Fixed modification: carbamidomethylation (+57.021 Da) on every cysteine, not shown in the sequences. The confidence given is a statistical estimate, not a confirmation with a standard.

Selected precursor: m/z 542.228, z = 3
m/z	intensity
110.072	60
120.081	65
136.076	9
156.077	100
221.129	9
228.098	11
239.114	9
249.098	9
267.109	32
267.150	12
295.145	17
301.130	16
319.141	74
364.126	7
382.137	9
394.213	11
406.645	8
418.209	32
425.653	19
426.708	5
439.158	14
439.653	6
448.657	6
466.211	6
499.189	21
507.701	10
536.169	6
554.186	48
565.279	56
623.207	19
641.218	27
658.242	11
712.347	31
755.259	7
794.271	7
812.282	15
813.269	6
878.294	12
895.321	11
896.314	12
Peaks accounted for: 156.077: y1 +H, 319.141: y2 +Y, 418.209: y3 +V, 565.279: y4 +F, 712.347: y5 +F, 267.109: b2 +HE, 382.137: b3 +D, 439.158: b4 +G, 554.186: b5 +D, 641.218: b6 +S, 755.259: b7 +N, 812.282: b8 +G, 406.645: b8++, 301.130: y2-H2O, 426.708: y7-H2O++, 249.098: b2-H2O, 364.126: b3-H2O, 623.207: b6-H2O, 794.271: b8-H2O, 895.321: b9-H2O, 448.657: b9-NH3++, 239.114: a2, 267.150: FF-CO internal, 295.145: FF internal, 394.213: FFV internal, 110.072: H immonium, 120.081: F immonium, 136.076: Y immonium
Match: HEDGDSNGTFFVYH
Assignment confidence: 0.99
Not ruled out: none in contention
PTMs: none
Formula: C72H93N19O25
Calculated monoisotopic mass: 1623.6590 Da
Share of listed intensity explained: 85%
Backbone bonds with an ion: 12 of 13
Protein match: Alpha-globin transcription factor CP2 (TFCP2, Q12800)
Organism: Homo sapiens

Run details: Taxonomy: Homo sapiens. Method used for fragmentation: HCD.